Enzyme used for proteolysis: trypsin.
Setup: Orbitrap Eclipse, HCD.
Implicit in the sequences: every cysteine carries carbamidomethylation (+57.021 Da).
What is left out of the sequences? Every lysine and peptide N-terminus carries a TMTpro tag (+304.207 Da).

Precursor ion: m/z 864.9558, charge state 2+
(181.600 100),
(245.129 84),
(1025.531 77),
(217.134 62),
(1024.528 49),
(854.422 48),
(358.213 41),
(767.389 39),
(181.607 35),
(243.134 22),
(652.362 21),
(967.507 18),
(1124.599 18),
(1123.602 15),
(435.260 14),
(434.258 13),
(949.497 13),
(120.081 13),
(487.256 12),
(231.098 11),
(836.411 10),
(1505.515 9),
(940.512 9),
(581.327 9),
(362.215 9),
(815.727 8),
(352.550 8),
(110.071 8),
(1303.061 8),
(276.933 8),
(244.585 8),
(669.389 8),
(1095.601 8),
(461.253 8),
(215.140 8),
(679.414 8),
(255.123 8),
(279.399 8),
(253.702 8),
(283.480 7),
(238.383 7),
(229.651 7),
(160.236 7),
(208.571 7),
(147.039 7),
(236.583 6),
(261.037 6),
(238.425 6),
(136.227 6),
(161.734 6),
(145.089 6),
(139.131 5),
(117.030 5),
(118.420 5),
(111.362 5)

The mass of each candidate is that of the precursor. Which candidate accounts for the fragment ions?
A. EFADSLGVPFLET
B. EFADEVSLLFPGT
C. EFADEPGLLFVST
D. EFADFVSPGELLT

Chosen: A (EFADSLGVPFLET).

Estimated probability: 99%
Identified fragments: 120.081 F immonium, 231.098 y2-H2O, 358.213 internal PFL, 434.258 b1, 487.256 internal PFLE, 581.327 b2, 652.362 b3, 767.389 b4, 836.411 b5-H2O, 854.422 b5, 949.497 b6-H2O, 967.507 b6, 1024.528 b7, 1095.601 a8, 1123.602 b8, 1124.599 b8 isotope